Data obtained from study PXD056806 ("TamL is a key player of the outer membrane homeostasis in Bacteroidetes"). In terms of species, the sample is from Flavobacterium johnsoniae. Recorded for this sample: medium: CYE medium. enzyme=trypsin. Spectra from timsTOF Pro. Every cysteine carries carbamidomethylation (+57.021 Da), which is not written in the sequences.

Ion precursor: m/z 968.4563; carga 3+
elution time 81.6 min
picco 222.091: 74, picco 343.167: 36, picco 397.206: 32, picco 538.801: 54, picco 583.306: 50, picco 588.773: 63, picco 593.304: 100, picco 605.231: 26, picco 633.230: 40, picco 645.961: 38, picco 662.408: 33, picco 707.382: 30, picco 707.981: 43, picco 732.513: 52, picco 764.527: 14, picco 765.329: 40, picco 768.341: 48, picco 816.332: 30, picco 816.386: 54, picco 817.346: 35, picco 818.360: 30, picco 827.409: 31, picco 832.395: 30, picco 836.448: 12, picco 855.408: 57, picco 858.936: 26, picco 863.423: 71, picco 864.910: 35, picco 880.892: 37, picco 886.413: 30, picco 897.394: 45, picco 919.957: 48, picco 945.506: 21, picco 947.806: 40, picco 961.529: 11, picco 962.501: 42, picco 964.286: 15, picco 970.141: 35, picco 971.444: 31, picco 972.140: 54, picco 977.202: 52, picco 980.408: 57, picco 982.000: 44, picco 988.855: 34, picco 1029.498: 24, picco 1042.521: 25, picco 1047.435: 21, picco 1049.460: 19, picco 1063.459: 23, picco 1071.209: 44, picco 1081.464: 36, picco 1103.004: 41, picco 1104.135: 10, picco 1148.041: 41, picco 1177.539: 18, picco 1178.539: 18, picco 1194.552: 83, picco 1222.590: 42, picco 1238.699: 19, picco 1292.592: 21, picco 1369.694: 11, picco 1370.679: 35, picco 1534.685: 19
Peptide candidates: {"LM(ox)NTENNFTLPGADMYLGAQLFDGVR": "weak, 60%"}
Measured neutral mass: 2902.347 Da
Peak annotations: 593.304 y5, 816.332 b7-NH3, 855.408 y16++, 962.501 y9, 980.408 b8, 1063.459 b9-H2O, 1081.464 b9, 1177.539 b10-NH3, 1178.539 b10-NH3 M+1, 1194.552 b10, 1369.694 y12, 1534.685 b14